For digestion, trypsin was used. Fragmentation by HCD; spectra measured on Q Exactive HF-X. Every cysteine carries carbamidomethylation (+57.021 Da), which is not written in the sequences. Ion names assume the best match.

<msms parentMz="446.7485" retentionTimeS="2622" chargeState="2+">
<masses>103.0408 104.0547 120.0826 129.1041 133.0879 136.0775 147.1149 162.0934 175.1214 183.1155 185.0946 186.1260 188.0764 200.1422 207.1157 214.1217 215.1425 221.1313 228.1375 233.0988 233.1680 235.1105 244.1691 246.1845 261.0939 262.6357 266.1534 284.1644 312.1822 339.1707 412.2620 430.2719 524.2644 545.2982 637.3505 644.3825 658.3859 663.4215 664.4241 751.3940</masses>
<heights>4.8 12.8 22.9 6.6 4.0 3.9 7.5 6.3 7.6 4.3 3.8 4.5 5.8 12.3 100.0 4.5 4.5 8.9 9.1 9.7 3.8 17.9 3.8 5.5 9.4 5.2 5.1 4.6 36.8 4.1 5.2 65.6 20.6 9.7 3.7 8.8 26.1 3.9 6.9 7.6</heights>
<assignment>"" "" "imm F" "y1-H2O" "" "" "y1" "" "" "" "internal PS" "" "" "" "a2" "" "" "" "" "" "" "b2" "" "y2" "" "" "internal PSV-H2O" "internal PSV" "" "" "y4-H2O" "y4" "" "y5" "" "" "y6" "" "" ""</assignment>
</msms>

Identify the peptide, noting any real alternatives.
- SFLDPSVK (0.99)